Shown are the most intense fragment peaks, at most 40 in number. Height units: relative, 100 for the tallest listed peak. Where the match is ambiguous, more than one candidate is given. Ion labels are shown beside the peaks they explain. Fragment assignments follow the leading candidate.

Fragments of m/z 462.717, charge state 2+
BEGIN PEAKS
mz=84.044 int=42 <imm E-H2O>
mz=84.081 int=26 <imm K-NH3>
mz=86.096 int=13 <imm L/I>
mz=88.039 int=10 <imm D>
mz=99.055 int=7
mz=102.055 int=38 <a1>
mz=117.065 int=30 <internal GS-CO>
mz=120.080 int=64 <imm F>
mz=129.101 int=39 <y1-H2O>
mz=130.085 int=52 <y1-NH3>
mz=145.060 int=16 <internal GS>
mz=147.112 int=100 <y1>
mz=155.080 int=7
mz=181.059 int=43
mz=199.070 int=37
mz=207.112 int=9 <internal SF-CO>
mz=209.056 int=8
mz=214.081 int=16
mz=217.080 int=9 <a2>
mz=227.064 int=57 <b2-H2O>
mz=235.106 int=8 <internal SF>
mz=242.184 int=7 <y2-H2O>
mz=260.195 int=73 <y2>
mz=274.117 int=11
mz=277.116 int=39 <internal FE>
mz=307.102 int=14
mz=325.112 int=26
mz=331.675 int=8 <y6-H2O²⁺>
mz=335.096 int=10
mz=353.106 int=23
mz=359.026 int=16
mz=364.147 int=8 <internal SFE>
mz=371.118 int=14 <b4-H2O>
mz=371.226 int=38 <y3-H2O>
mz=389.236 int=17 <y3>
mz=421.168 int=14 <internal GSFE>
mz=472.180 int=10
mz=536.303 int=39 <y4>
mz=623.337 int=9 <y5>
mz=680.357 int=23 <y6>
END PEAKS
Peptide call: EDGSFEIK 0.99
Mods: none
Formula: C40H61N9O16
Intensity explained: 78%
Bond coverage: 6 of 7
Source protein: Rhamnogalacturonan lyase domain-containing protein (NITMOv2_3655, A0A0K2GHF5)
Position in protein: 217-224
Measured neutral mass: 923.419 Da
Order not shown by the fragments: E1-D2

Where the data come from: Sample source (organism): Nitrospira moscoviensis. Sample conditions: run type: fraction series; strain: M-1; genome: NZ_CP011801.1; material: cells; medium: NOB mineral salts medium with nitrite; setting: membrane bioreactor, steady state; extract: soluble protein fraction, high pH reversed-phase fractionated; fraction: high pH fraction 1. Proteins were digested with trypsin. The mass spectrometer used for acquisition was Q Exactive.